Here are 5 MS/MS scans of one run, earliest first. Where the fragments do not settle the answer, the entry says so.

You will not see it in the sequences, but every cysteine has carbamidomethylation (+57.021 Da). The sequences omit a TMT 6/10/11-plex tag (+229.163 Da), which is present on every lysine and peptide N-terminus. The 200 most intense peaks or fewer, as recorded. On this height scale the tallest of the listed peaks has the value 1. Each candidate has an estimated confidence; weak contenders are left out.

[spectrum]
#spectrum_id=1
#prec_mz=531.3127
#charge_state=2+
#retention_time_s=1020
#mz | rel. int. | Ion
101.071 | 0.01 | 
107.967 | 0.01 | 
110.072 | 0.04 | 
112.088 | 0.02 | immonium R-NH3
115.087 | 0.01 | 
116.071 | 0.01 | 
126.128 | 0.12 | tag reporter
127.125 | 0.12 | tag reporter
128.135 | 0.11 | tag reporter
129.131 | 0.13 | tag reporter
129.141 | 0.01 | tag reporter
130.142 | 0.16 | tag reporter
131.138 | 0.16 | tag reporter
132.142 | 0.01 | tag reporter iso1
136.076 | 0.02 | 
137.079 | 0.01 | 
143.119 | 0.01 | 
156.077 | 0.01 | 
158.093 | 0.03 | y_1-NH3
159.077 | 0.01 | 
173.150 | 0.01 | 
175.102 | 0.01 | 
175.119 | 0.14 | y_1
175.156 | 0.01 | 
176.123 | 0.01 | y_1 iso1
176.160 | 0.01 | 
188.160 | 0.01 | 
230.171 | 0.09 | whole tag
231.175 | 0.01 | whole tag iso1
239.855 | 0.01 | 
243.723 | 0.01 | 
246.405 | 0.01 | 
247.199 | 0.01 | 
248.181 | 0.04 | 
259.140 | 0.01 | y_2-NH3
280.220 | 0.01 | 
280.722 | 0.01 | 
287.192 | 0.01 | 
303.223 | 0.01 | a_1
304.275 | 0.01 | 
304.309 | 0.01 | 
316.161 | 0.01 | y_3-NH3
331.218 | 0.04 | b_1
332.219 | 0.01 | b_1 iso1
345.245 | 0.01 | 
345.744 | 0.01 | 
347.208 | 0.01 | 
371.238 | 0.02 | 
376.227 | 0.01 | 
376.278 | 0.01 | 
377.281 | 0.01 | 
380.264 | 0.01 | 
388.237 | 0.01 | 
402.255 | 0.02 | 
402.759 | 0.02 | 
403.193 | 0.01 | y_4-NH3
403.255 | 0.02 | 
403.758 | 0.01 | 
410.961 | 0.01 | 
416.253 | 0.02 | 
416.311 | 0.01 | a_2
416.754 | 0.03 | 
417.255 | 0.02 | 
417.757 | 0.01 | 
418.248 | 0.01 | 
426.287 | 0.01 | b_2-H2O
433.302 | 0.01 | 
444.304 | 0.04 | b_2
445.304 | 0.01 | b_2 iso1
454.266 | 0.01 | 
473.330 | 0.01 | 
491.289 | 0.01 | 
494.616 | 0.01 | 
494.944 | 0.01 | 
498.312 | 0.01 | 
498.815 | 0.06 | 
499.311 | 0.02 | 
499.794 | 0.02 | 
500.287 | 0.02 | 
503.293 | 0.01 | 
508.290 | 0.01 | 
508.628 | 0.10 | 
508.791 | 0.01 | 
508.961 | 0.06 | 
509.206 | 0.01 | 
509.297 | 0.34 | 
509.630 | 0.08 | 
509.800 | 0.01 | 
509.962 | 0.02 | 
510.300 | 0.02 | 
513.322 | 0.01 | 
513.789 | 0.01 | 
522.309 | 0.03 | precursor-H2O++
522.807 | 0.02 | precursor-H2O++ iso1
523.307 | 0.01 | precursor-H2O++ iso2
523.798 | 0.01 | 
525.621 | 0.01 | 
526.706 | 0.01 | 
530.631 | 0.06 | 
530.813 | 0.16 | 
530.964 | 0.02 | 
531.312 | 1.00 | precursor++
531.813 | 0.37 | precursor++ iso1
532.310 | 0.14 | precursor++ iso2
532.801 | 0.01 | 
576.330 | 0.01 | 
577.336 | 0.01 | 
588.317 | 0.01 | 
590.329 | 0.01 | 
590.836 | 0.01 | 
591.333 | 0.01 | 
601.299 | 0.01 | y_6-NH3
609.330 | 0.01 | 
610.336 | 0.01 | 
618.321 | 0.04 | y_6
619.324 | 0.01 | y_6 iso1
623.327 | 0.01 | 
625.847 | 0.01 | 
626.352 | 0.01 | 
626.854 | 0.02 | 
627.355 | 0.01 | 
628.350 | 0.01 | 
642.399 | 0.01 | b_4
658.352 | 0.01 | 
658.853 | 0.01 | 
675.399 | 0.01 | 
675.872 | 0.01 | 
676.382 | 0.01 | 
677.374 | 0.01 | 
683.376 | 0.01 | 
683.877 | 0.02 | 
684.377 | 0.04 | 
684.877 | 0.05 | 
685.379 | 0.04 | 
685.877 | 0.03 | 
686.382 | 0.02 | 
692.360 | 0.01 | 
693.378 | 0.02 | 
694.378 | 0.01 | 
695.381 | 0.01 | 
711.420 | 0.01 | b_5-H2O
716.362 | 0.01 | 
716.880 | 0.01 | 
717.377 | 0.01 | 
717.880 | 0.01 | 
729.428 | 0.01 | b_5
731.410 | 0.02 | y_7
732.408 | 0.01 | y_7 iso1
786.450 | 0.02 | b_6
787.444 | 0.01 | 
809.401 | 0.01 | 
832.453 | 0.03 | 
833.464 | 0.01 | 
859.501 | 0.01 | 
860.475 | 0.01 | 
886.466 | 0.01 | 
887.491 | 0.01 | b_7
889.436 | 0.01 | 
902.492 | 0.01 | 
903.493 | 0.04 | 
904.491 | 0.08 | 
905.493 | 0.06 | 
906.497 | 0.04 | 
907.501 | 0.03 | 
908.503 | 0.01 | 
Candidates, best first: {"TLPTSGTR": "75%"}

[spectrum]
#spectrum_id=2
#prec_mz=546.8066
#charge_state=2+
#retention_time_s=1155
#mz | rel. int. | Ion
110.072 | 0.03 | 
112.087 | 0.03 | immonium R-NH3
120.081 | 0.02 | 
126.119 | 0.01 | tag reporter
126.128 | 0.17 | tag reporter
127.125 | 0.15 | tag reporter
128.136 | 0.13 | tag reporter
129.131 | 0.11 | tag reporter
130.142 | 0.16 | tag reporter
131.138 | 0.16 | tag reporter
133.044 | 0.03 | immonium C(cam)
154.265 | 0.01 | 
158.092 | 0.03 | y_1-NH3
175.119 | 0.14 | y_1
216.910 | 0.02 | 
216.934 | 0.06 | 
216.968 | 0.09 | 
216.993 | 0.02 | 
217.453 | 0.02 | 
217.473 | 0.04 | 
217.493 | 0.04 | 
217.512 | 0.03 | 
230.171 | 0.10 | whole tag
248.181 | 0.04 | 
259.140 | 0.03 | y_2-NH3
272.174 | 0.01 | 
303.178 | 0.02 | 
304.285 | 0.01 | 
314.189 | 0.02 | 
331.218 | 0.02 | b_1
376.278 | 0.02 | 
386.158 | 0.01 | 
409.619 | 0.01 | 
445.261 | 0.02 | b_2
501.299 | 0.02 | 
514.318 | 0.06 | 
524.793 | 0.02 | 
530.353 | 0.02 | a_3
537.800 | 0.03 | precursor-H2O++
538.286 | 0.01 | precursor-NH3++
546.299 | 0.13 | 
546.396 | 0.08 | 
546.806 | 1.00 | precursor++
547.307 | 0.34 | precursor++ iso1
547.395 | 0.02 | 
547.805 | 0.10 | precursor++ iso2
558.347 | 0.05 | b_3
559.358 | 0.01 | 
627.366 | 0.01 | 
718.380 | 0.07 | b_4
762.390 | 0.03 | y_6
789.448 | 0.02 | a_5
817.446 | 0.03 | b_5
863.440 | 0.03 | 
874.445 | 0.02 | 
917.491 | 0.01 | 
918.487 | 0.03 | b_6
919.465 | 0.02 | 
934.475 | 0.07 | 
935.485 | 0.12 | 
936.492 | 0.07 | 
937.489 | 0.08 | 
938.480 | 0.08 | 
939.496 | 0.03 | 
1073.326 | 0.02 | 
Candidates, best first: {"TNICVTR": "75%"}

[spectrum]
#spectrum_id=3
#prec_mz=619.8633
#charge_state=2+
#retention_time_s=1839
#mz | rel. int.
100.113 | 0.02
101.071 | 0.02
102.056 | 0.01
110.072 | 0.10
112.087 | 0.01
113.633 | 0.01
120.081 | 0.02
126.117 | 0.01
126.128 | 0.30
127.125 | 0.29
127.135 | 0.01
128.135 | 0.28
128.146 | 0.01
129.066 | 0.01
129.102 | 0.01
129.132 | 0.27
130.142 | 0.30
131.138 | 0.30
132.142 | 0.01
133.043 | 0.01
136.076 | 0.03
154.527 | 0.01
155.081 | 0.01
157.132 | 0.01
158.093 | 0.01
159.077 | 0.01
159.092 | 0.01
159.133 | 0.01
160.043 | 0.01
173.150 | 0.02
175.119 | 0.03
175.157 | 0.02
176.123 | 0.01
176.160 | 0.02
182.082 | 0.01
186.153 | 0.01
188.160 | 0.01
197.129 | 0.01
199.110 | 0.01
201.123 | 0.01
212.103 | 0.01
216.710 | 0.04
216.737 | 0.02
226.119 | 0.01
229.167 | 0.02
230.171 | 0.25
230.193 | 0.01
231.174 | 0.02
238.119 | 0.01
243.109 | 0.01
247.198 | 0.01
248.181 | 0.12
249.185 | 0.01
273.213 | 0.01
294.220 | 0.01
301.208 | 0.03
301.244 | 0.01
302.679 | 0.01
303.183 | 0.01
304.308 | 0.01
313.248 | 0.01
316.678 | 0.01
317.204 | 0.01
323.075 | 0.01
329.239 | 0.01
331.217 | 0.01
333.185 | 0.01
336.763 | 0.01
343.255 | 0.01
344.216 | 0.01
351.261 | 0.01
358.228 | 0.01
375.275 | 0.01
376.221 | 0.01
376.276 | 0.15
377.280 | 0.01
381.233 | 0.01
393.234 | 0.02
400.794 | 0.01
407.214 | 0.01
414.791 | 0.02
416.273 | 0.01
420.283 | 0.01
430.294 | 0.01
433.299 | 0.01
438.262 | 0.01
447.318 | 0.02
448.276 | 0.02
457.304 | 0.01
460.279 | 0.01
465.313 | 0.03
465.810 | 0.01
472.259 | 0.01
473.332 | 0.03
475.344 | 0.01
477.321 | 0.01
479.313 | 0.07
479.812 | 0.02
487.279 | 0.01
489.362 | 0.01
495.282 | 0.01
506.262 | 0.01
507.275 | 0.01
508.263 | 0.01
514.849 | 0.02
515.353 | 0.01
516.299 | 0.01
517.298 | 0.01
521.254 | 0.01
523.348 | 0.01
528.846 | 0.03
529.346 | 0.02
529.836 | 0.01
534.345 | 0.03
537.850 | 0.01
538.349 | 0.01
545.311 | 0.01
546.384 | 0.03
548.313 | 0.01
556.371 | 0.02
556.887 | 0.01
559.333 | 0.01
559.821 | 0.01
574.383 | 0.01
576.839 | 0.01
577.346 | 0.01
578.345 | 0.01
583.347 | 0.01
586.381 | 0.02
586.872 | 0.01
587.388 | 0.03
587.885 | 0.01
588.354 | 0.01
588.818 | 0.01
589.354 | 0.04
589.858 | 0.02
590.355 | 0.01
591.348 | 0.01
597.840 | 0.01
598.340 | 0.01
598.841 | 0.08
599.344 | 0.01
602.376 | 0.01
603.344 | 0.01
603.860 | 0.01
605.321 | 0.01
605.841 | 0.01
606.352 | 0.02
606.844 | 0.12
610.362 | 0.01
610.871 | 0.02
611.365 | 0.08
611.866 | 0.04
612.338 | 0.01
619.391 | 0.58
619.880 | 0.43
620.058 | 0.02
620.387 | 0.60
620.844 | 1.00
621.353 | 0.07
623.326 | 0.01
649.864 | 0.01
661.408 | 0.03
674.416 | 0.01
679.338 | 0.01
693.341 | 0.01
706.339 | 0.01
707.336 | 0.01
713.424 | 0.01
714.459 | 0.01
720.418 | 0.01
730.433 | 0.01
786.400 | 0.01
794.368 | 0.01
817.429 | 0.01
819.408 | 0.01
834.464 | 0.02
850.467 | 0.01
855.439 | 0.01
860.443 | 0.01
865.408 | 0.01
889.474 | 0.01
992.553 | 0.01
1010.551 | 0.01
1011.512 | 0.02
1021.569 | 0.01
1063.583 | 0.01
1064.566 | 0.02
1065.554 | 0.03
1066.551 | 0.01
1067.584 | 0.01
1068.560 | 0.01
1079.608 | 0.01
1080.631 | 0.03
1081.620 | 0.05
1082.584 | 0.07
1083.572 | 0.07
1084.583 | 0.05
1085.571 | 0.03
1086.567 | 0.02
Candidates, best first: unassigned

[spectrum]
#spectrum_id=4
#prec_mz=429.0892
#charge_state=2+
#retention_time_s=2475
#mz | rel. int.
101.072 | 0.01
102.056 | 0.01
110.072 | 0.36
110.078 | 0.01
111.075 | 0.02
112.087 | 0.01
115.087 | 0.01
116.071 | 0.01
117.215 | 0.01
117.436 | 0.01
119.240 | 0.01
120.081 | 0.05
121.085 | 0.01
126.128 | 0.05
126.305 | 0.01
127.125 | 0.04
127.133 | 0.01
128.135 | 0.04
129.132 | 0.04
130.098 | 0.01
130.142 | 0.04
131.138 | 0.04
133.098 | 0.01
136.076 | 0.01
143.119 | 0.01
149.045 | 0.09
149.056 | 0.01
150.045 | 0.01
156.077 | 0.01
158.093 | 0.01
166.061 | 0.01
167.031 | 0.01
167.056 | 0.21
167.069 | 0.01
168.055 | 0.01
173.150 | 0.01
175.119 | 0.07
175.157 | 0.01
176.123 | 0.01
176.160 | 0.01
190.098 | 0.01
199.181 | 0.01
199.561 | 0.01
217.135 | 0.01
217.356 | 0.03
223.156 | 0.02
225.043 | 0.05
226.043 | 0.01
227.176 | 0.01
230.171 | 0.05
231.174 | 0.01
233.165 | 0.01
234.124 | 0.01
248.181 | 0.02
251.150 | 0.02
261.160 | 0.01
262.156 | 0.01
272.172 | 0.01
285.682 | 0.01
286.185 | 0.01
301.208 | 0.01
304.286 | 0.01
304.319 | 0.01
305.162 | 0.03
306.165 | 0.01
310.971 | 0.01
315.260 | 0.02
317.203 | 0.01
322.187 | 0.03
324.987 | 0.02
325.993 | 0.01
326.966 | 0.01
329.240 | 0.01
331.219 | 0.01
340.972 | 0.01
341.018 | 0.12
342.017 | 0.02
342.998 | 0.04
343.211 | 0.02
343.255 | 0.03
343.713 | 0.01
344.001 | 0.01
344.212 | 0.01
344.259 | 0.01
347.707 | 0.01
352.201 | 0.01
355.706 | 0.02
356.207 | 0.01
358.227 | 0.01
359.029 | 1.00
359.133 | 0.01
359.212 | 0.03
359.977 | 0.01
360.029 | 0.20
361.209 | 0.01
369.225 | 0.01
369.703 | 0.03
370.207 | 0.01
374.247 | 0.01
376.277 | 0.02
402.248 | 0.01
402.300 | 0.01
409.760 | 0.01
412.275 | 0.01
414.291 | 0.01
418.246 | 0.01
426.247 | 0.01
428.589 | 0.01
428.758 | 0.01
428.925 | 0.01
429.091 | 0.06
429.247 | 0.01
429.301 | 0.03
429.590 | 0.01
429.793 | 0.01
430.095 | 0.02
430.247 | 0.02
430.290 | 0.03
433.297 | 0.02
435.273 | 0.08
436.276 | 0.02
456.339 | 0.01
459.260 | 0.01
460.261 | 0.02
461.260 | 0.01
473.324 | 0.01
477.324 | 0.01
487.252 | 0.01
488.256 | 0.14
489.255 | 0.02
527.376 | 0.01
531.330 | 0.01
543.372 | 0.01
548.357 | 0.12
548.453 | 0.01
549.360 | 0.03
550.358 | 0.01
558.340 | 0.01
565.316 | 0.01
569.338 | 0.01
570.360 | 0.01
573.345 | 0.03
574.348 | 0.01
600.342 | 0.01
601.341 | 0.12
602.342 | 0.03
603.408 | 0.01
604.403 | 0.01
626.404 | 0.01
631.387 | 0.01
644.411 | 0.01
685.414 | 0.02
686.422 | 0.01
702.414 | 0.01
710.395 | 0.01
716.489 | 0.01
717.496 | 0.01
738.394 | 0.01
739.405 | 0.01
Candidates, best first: unassigned
Some peaks fit a peptide that may have been co-isolated: EELHLIFR/3 at m/z 429.25, with 175.119 y_1 | 322.187 y_2 | 435.273 y_3 | 488.256 b_2 | 548.357 y_4 | 601.341 b_3 | 685.414 y_5 | 738.394 b_4

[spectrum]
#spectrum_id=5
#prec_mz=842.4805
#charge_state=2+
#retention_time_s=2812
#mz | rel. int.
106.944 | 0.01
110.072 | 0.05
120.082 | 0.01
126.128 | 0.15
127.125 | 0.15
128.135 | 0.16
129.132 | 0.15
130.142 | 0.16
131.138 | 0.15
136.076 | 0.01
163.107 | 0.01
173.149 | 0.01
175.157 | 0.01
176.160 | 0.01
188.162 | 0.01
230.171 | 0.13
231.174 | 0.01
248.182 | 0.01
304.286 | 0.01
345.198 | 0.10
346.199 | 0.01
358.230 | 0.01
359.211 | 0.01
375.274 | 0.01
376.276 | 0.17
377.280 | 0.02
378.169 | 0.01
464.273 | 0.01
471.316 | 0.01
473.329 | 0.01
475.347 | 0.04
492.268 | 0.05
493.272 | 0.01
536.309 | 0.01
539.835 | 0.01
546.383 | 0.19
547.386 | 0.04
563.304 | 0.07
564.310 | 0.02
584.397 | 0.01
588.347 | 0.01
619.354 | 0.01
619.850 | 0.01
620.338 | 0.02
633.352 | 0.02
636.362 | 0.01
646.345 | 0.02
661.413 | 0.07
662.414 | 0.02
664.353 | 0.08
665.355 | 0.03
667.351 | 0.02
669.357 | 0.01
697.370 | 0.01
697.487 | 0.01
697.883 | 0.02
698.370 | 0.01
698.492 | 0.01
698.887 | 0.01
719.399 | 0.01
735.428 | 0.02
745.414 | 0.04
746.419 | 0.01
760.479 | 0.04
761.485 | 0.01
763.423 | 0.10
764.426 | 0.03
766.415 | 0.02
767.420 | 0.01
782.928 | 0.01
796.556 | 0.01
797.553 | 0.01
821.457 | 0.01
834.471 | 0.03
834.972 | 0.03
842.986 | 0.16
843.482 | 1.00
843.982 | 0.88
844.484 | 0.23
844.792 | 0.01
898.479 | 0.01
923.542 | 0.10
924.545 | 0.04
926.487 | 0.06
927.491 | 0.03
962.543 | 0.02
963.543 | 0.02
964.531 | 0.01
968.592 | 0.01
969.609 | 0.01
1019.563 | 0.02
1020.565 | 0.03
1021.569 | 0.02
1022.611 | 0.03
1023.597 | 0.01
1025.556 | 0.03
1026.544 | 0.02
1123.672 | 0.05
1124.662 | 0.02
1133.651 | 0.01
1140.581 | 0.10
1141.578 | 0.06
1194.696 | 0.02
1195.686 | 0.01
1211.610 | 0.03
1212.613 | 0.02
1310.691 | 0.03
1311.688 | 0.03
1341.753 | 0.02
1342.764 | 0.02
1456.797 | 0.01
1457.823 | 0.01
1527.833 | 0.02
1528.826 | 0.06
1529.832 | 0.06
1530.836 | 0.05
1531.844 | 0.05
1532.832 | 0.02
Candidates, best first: no peptide assigned
Some peaks fit a peptide that may have been co-isolated: QLILVGDHCQLGPVVMCK/3 at m/z 842.47, with 376.276 y_1 | 471.316 b_2 | 536.309 y_2 | 584.397 b_3 | 667.351 y_3 | 766.415 y_4 | 962.543 y_6 | 968.592 b_7 | 1019.563 y_7

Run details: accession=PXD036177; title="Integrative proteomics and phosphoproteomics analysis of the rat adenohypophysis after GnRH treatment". Species sampled: Rattus norvegicus. The study asks how gonadotropin-releasing hormone (GnRH) stimulation changes protein abundance and protein phosphorylation in the rat adenohypophysis, in relation to FSH synthesis and secretion. Male rats received a GnRH analog (gonadorelin) or served as negative controls, three pooled replicates per group. Samples were TMT-labelled, combined, fractionated by high-pH HPLC and analysed for the proteome and an IMAC-enriched phosphoproteome. The sample: material: adenohypophysis; multiplexed conditions: negative control and GnRH (gonadorelin) treated. enzyme=trypsin. Spectra from Q Exactive HF, fragmentation method HCD.